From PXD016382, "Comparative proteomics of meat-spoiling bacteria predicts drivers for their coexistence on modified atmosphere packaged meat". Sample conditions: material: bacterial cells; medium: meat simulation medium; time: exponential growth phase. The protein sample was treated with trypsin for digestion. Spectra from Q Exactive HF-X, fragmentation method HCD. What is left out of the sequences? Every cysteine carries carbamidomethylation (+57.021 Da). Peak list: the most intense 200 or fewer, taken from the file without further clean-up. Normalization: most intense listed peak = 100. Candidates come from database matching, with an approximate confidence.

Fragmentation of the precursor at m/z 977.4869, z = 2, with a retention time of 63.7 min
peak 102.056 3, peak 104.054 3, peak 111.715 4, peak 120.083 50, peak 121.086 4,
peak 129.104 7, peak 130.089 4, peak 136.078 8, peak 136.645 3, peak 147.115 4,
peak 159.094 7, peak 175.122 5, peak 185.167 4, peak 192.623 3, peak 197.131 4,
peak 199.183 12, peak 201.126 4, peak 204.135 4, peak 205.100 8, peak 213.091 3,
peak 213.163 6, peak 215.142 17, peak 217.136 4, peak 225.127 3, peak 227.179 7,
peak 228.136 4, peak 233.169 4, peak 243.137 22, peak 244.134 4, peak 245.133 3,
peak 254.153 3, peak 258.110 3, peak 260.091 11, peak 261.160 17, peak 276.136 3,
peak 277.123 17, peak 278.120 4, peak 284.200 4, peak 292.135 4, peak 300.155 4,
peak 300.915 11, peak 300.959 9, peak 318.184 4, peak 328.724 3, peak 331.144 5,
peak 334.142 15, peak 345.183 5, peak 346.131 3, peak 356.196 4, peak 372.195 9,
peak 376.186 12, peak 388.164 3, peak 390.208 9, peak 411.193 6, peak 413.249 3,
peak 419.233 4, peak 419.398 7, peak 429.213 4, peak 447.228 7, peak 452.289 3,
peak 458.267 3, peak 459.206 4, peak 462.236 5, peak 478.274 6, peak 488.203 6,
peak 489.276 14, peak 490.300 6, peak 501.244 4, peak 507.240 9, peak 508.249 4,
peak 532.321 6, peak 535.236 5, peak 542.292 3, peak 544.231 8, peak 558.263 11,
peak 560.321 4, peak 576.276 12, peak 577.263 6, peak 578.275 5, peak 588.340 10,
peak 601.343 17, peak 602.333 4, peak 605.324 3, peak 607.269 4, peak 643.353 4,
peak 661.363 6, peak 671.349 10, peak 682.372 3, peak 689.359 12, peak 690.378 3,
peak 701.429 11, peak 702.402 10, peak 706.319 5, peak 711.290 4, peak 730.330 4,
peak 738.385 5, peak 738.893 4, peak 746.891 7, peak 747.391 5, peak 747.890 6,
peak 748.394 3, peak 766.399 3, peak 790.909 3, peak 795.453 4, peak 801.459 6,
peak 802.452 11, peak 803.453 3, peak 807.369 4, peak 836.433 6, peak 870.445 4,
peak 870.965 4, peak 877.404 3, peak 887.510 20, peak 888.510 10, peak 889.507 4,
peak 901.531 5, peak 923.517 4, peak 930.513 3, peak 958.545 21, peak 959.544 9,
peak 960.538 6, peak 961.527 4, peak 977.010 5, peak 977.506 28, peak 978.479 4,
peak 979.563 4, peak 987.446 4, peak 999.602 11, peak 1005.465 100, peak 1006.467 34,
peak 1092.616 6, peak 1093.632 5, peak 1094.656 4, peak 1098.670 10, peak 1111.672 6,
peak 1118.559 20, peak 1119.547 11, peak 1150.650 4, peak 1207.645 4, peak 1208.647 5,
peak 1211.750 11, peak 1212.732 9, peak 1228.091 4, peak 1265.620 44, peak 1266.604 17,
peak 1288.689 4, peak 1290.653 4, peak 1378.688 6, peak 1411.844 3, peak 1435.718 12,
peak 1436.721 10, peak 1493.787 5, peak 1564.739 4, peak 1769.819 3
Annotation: y1 147.115, y3 462.236, y4 577.263, y5 706.319, y6 807.369, y8 1005.465, y9 1118.559, y10 1265.620, y11 1378.688, y12 1435.718, y13 1564.739, b2 243.137, b3 390.208, b5 576.276, b6 689.359, b7 836.433, y1-H2O 129.104, y1-NH3 130.089, y8-H2O 987.446, b2-H2O 225.127, b3-H2O 372.195, b4-H2O 501.244, b5-H2O 558.263, b6-H2O 671.349, a1 102.056, a2 215.142, a6 661.363, internal GIF 318.184, internal FEG 334.142, internal TED 346.131, internal LFEG 447.228, internal PTTED 544.231, imm(F) 120.083, imm(W) 159.094, imm(F) isotope 121.086, y8 isotope 1006.467, y12 isotope 1436.721
Best candidate: ELFEGIFIPTTEDWEK (confidence 0.90)
Elemental formula: C92H132N18O29
Calculated mass: 1952.9408 Da
Error: +9.5 ppm
Explained intensity: 41%
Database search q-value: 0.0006
Source protein: Ribonucleoside-diphosphate reductase (nrdE, A0AAW9JVT6)
Protein's organism: Carnobacterium maltaromaticum
Precursor neutral mass: 1952.959 Da
Residues the ladder does not order: E1-L2, P9-T10, W14-E15